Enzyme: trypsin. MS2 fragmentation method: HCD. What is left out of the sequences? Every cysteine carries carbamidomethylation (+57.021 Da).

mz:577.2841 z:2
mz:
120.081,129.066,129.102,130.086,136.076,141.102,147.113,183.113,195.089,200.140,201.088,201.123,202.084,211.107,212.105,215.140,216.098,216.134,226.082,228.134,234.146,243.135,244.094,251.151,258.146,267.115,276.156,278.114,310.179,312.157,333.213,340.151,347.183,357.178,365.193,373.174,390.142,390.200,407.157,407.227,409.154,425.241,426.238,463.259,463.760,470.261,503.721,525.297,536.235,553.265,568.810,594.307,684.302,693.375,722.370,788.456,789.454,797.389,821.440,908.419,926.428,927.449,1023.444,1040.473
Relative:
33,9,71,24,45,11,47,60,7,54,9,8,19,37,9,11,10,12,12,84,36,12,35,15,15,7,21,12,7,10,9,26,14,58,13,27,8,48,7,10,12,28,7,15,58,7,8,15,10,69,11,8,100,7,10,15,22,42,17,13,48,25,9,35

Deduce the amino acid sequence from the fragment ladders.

Precursor at m/z 577.2841 and 2+, hence neutral mass 1152.554 Da.

y series, C-terminal end first, starting from the mass of water plus a proton (19.018):
y1 147.113: +128.095 = K
y2 276.156: +129.043 = E
y3 390.200: +114.044 = N
y4 553.265: +163.065 = Y
y5 684.302: +131.037 = M
y6 797.389: +113.087 = L/I
y7 926.428: +129.039 = E
y8 1040.473: +114.045 = N
What is left from the last y ion to MH+: 113.09 = L/I

For the b series, read from the N-terminus and start from a proton (1.007):
b2 228.134: +227.127 = tentatively A + R, or L/I + N, or Q + V, order unknown
b3 357.178: +129.044 = E
b4 470.261: +113.083 = L/I

For the matched peptide, LNELMYNEK, the calculated mass is 1152.549 Da. The ladders do not distinguish L from I.

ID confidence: 0.99
Peak labels:
- 147.113: y1
- 276.156: y2
- 390.200: y3
- 553.265: y4
- 684.302: y5
- 797.389: y6
- 926.428: y7
- 1040.473: y8
- 228.134: b2
- 357.178: b3
- 470.261: b4
- 129.102: y1-H2O
- 130.086: y1-NH3
- 258.146: y2-H2O
- 373.174: y3-NH3
- 536.235: y4-NH3
- 908.419: y7-H2O
- 1023.444: y8-NH3
- 211.107: b2-NH3
- 340.151: b3-NH3
- 200.140: a2
- 215.140: EL-CO internal
- 216.098: NE-CO internal
- 226.082: NE-H2O internal
- 243.135: EL internal
- 244.094: NE internal
- 278.114: YN internal
- 407.157: YNE internal
- 409.154: MYN internal
- 136.076: immonium Y